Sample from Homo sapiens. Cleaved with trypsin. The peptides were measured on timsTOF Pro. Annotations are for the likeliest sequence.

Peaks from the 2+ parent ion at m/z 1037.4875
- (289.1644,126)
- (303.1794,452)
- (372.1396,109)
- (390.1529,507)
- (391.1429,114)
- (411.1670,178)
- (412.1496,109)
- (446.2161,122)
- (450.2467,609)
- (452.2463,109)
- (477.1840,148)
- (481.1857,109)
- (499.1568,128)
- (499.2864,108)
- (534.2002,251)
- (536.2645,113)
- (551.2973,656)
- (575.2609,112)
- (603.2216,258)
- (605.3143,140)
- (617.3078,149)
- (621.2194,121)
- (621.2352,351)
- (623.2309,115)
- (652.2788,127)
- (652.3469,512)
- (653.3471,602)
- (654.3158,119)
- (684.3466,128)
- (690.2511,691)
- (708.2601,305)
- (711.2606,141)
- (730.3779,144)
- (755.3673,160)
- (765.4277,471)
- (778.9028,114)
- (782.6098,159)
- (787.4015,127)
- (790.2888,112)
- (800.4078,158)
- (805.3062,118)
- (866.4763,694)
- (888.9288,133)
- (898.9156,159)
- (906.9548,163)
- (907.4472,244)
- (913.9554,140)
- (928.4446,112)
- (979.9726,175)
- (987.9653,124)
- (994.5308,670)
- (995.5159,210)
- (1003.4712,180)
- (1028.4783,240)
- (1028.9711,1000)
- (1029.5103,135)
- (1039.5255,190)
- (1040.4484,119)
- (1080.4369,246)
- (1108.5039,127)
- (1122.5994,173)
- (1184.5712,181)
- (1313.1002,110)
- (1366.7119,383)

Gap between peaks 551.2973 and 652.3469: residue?
The gap comes to 101.0496. The residue that fits is threonine (T), residue mass 101.0477.

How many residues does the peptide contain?
It has 18 residues.

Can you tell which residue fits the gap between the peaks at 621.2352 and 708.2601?
The gap equals 87.0249 and corresponds to serine (S), which has a residue mass of 87.0320.

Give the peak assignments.
y2 +QR at 303.1794; y3 +F at 450.2467; y4 +T at 551.2973; y5 +T at 652.3469; y6 +L at 765.4277; y7 +T at 866.4763; y8 +Q at 994.5308; y9 +Q at 1122.5994; y11 +PF at 1366.7119; y16(2+) at 906.9548; b4 at 477.1840; b5 +G at 534.2002; b6 +S at 621.2352; b7 +S at 708.2601; b8 +P at 805.3062; b10 +FQ at 1080.4369; b3-H2O at 372.1396; b6-H2O at 603.2216; b7-H2O at 690.2511; p-H2O(2+) at 1028.4783; p-NH3(2+) at 1028.9711

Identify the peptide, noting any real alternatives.
C(pam)SQSGSSPFQQTLTTFQR
Estimated confidence: confident, 99%

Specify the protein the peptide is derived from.
Protein tweety homolog 2 (TTYH2, Q9BSA4), residues 300 to 317.

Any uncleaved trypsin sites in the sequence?
Zero.